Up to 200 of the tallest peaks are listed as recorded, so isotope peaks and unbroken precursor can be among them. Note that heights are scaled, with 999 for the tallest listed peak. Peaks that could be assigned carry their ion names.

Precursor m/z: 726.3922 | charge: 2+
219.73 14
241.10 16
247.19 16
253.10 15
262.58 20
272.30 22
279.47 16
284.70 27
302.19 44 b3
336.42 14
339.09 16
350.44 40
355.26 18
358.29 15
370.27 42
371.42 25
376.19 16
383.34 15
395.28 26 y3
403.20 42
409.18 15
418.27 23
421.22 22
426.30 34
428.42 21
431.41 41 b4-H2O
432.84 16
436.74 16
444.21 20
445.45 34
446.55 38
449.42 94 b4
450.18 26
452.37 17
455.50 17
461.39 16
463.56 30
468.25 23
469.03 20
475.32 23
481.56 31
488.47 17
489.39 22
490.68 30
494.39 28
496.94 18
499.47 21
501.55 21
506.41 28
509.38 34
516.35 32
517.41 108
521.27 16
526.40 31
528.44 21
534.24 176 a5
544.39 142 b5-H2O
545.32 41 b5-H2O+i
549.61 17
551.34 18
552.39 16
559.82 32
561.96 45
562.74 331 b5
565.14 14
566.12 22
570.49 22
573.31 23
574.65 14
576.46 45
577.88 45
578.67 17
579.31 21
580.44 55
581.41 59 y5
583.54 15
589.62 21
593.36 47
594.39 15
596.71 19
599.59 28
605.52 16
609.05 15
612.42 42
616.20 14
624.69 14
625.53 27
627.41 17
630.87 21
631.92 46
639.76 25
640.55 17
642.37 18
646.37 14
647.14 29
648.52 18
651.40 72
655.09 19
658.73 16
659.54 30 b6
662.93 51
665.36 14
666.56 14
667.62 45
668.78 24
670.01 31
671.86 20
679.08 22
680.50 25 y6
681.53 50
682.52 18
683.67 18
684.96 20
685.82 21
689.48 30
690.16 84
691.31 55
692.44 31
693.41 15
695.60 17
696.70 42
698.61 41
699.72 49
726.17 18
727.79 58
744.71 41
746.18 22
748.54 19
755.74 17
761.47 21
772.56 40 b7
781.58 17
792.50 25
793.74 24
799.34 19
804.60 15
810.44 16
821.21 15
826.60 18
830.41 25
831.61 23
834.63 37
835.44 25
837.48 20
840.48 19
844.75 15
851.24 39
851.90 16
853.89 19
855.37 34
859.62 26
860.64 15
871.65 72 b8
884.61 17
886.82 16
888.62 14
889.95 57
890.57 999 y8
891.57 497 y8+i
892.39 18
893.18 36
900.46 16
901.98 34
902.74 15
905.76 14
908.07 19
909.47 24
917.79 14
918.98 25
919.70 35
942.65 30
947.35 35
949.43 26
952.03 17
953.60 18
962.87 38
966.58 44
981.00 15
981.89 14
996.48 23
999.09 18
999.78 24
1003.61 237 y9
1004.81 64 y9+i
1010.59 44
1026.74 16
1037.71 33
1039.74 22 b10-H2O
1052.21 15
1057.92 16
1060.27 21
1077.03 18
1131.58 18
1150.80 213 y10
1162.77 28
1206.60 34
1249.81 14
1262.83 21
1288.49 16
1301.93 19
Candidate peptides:
  SDVFLPLVDAFTK (firm, 99%)
Mods: none; Error: -0.6 ppm; Bond coverage: 7 of 12; Measured neutral mass: 1450.770 Da

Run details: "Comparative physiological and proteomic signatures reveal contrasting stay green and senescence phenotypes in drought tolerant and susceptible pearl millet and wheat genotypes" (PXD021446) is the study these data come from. Species listed for the study: Triticum aestivum and [Pennisetum] glaucum subsp. monodii. Conditions of this sample: extract: total protein, SDS-PAGE pre-fractionated, in-gel tryptic digest. Proteins were cut into peptides with trypsin. Fragmentation: CID; instrument: LTQ Orbitrap Elite. Fragment tolerance: 0.5 m/z.